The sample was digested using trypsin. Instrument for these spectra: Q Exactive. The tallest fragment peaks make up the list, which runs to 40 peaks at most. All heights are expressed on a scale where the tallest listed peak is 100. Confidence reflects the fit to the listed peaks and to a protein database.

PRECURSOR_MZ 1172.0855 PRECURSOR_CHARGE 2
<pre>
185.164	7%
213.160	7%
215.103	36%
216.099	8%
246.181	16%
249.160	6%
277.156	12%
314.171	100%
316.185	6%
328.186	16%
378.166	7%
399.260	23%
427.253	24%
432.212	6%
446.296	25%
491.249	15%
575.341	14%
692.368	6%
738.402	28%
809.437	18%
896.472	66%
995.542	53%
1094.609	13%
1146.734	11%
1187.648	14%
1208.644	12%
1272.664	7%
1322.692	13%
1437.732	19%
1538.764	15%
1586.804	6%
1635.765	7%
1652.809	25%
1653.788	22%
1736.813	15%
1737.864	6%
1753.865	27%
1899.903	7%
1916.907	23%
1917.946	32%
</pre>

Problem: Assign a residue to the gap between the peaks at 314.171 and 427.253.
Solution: Gap of 113.082 observed, consistent with residue mass 113.084 for leucine or isoleucine (L/I).

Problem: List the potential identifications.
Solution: VDVIYTNTDNNVVSAYESLVK (near certain, 99%)

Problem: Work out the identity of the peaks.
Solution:
y2	246.181
y4	446.296
y5	575.341
y6	738.402
y7	809.437
y8	896.472
y9	995.542
y10	1094.609
y11	1208.644
y12	1322.692
y13	1437.732
y14	1538.764
y15	1652.809
y16	1753.865
y17	1916.907
b2	215.103
b3	314.171
b4	427.253
y15-NH3	1635.765
y16-NH3	1736.813
y17-NH3	1899.903
a4	399.260
internal VI-CO	185.164
internal VI	213.160
internal TN	216.099
internal IY-CO	249.160
internal IY	277.156
internal DVI	328.186
internal DVIY	491.249

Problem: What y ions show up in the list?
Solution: y2, y4, y5, y6, y7, y8, y9, y10, y11, y12, y13, y14, y15, y16 and y17.

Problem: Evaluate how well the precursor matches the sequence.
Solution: Against the calculated m/z of 1172.0894, the error is -3.3 ppm.

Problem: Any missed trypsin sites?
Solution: There are none.

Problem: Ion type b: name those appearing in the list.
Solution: b2, b3 and b4.